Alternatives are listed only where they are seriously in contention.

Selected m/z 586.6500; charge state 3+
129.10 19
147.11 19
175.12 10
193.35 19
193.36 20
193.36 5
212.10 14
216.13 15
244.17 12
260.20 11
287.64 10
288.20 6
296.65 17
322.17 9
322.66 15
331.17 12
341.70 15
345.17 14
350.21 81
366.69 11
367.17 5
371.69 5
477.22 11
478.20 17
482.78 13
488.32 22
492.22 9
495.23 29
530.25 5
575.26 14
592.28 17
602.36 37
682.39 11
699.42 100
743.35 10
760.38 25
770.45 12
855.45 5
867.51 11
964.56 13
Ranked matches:
* [Acetyl]-TRQTHQPPAPNSLIR - firm
Modifications: acetylation on the N-terminus; Precursor mass error: -2.9 ppm; Explained intensity: 54%; Bonds covered: 8 of 14; Species: Homo sapiens; Observed mass: 1756.928 Da
Ion assignments:
129.10 19 n/a
147.11 19 n/a
175.12 10 y1
193.35 19 n/a
193.36 20 n/a
193.36 5 n/a
212.10 14 int PN
216.13 15 n/a
244.17 12 n/a
260.20 11 n/a
287.64 10 n/a
288.20 6 y2
296.65 17 n/a
322.17 9 n/a
322.66 15 n/a
331.17 12 n/a
341.70 15 y6-17^2
345.17 14 n/a
350.21 81 y6^2
366.69 11 n/a
367.17 5 int QTH
371.69 5 n/a
477.22 11 n/a
478.20 17 n/a
482.78 13 y9^2
488.32 22 y4
492.22 9 n/a
495.23 29 int QTHQ
530.25 5 n/a
575.26 14 n/a
592.28 17 n/a
602.36 37 y5
682.39 11 y6-17
699.42 100 y6
743.35 10 n/a
760.38 25 n/a
770.45 12 y7
855.45 5 n/a
867.51 11 y8
964.56 13 y9

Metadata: The origin of the sample is Homo sapiens. Sample details: material: blood plasma; clinical group: obesity; extract: undepleted plasma digest. Fragmentation used: HCD.